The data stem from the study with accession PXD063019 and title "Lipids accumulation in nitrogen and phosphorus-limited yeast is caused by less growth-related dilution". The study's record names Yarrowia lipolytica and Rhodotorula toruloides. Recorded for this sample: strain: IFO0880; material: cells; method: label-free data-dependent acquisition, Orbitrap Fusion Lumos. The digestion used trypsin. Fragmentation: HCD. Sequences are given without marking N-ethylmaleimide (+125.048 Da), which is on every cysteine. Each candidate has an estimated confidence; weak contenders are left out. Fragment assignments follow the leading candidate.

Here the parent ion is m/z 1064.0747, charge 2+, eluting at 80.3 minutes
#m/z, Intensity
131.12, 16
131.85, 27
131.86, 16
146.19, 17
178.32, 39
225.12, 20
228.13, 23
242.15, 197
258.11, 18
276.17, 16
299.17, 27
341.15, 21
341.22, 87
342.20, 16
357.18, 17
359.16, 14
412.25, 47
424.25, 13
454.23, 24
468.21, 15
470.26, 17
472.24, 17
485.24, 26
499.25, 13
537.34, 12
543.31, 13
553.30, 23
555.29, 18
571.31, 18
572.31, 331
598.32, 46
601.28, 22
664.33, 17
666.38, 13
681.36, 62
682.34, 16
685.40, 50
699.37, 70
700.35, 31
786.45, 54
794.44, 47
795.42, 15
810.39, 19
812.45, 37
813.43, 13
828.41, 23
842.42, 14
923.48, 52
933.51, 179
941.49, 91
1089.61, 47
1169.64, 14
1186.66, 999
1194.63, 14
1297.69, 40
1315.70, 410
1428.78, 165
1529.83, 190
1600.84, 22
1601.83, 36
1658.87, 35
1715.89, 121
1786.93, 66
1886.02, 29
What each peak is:
b2-NH3	225.12
internal QV	228.13
b2	242.15
internal AGE	258.11
y2	276.17
internal QVA	299.17
b3	341.22
internal VAGE	357.18
internal AGET	359.16
b4	412.25
y5-NH3	555.29
y5	572.31
b6	598.32
b7-H2O	681.36
b7-NH3	682.34
y6	685.40
b7	699.37
y7	786.45
b8-H2O	794.44
b8-NH3	795.42
b8	812.45
b9-H2O	923.48
y8	933.51
b9	941.49
y10	1089.61
y11-NH3	1169.64
y11	1186.66
b12	1194.63
y12-H2O	1297.69
y12	1315.70
y13	1428.78
y14	1529.83
y15	1658.87
y16	1715.89
y17	1786.93
Top hit: IQVAGETIEPGVFTLPAQTR (confident)
Modified residues: none
Formula: C95H155N25O30
Calculated mass: 2126.1372 Da
Intensity explained: 86%
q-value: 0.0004
Neutral mass: 2126.135 Da